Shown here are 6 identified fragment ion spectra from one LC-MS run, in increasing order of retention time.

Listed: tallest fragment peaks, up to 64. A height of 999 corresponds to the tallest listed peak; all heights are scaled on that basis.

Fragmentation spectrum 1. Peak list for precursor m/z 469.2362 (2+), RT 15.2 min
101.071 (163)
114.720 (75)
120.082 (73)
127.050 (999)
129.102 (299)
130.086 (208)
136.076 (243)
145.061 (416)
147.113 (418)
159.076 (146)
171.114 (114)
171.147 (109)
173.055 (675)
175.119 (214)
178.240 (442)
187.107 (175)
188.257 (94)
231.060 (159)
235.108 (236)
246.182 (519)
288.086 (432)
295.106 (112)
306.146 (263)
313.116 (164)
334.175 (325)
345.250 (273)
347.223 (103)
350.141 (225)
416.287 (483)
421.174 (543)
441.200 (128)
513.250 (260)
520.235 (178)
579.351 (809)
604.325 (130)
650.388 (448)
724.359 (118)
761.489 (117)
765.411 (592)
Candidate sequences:
* GDDAYAVVK [0.99]
Matched peaks:
  147.11 y1
  246.18 y2
  345.25 y3
  416.29 y4
  579.35 y5
  650.39 y6
  765.41 y7
  173.06 b2
  288.09 b3
  129.10 y1-H2O
  130.09 y1-NH3
  145.06 a2
  171.11 int(AV)
  231.06 int(DD)
  235.11 int(AY)
  306.15 int(AYA)
  334.18 int(YAV)
  421.17 int(DAYA)
  136.08 Imm-Y

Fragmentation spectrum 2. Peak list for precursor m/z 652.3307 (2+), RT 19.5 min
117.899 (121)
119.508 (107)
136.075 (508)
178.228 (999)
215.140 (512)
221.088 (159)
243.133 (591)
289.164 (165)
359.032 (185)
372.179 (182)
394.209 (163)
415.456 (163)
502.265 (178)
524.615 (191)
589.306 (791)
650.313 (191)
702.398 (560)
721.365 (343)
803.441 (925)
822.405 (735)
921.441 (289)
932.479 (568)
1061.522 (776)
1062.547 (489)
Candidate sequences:
* LEEETLSNVGGR [0.99]
Matched peaks:
  289.16 y3
  502.27 y5
  589.31 y6
  702.40 y7
  803.44 y8
  932.48 y9
  1061.52 y10
  243.13 b2
  372.18 b3
  215.14 a2

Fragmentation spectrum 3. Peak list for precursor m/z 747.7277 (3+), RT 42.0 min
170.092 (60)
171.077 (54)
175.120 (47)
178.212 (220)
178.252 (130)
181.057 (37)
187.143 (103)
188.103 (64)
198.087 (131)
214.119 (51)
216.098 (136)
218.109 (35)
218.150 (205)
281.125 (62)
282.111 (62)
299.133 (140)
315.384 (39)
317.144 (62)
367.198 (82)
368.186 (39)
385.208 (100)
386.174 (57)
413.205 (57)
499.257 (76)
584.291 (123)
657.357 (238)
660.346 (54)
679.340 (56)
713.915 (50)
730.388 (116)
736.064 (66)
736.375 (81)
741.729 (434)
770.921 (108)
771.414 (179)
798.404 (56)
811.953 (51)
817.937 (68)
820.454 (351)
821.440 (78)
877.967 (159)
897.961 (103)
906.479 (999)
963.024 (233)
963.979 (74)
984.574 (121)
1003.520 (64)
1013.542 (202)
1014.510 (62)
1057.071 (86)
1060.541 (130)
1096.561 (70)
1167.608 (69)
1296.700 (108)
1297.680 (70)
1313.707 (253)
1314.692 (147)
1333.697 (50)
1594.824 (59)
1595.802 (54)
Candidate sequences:
* QSTIGDVNIPRPGGLFNQEAK [0.99]
Matched peaks:
  218.15 y2
  736.38 y6
  906.48 y8
  1060.54 y10
  1313.71 y12
  657.36 y12^2+
  770.92 y14^2+
  820.45 y15^2+
  877.97 y16^2+
  963.02 y18^2+
  1013.54 y19^2+
  1057.07 y20^2+
  216.10 b2
  317.14 b3
  1296.70 y12-NH3
  811.95 y15-NH3^2+
  897.96 y17-NH3^2+
  198.09 b2-H2O
  299.13 b3-H2O
  413.21 b4-NH3
  817.94 b16-H2O^2+
  1003.52 b19-H2O^2+
  188.10 a2
  741.73 precursor-H2O^3+
  214.12 int(VN)
  385.21 int(IGDV)

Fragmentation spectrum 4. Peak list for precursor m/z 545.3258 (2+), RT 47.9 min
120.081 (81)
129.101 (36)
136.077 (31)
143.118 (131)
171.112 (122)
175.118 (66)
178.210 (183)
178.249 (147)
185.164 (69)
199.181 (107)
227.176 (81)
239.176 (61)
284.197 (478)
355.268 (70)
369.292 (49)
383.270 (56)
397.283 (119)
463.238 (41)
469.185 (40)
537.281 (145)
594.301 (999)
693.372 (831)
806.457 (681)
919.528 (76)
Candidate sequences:
* GLILVGGFGTR [0.99]
Matched peaks:
  175.12 y1
  537.28 y5
  594.30 y6
  693.37 y7
  806.46 y8
  919.53 y9
  171.11 b2
  284.20 b3
  397.28 b4
  463.24 y4-NH3
  143.12 a2
  199.18 int(LI-CO)
  227.18 int(LI)
  120.08 Imm-F

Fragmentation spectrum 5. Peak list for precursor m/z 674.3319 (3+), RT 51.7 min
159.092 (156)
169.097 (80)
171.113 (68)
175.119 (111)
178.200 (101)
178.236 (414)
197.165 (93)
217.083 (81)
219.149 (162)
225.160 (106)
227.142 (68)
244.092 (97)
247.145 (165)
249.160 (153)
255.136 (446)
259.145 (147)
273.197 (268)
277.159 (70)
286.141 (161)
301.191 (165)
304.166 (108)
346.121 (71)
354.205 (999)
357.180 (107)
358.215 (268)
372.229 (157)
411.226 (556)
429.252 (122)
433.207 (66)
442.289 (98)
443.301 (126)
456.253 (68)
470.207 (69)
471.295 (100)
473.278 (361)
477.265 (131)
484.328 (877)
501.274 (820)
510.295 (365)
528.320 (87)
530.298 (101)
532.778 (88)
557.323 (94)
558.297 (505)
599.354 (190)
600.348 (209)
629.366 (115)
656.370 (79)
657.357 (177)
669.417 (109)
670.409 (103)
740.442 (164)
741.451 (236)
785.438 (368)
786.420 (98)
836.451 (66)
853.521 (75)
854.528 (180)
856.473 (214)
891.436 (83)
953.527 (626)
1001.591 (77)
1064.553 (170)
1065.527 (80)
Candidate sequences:
* IYSFNEANEPAWDPVLR [0.90]
Matched peaks:
  175.12 y1
  484.33 y4
  599.35 y5
  785.44 y6
  856.47 y7
  953.53 y8
  477.27 y8^2+
  277.16 b2
  1064.55 y9-H2O
  1065.53 y9-NH3
  532.78 y9-H2O^2+
  259.15 b2-H2O
  249.16 a2
  470.21 int(PAWD)
  159.09 Imm-W

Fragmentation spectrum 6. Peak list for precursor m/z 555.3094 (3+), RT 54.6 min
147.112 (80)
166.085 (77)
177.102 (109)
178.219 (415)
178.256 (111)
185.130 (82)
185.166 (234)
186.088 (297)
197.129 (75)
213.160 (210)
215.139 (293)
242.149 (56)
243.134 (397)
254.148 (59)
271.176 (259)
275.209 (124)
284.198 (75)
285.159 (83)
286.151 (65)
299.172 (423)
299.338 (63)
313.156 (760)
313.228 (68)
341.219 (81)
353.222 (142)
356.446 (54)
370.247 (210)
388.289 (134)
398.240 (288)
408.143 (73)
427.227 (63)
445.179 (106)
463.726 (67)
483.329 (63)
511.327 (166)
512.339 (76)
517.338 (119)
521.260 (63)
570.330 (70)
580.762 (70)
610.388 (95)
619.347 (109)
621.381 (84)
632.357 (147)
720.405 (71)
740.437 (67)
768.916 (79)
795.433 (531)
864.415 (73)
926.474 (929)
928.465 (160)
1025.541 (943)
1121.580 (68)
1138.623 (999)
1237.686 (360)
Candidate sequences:
* GAGGALVLVMYDELKK [0.99]
Matched peaks:
  147.11 y1
  275.21 y2
  388.29 y3
  517.34 y4
  632.36 y5
  795.43 y6
  926.47 y7
  1025.54 y8
  1138.62 y9
  1237.69 y10
  619.35 y10^2+
  186.09 b3
  427.23 b6
  1121.58 y9-NH3
  621.38 b8-H2O
  185.13 int(AL)
  185.17 int(LV-CO)
  213.16 int(LV)
  215.14 int(EL-CO)
  242.15 int(GAL)
  243.13 int(EL)
  284.20 int(ALV)
  299.17 int(GGAL)
  341.22 int(GALV)
  408.14 int(YDE)

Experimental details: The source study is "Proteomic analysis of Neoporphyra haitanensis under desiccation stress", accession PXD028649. Sampled organism(s): Pyropia haitanensis. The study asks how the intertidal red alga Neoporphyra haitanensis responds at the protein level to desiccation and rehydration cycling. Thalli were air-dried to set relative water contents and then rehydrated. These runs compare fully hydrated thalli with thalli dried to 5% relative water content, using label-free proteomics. Freeze-dried thalli lysed in SDT buffer, acetone-precipitated, trypsin-digested, desalted; peptides fractionated and analysed by nano-LC (Easy-nLC 1200, PepMap C18) MS/MS on an Orbitrap Fusion Lumos; label-free quantification. The sample: material: thalli; treatment: hydrated (control). Digestion enzyme: trypsin. Tandem mass spectra were obtained on Orbitrap Fusion Lumos by means of HCD fragmentation.